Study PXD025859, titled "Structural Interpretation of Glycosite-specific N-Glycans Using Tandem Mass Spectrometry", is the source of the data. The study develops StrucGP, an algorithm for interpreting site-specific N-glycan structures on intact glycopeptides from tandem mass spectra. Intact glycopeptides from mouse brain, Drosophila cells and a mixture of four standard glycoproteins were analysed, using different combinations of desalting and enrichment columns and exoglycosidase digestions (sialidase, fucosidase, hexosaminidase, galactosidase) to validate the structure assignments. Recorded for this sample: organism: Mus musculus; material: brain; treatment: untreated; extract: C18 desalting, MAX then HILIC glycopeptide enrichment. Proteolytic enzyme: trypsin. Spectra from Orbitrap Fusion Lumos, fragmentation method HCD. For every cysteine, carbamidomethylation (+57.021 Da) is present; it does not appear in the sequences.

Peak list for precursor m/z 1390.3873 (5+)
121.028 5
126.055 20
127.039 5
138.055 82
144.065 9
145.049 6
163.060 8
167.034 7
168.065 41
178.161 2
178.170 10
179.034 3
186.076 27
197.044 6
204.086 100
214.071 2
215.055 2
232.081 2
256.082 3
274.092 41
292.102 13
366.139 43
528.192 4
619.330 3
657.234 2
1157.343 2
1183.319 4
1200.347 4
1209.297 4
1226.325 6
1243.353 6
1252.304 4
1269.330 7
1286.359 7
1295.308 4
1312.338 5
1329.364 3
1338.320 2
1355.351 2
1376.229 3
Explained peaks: no ion series assigned
Peptide matches: unknown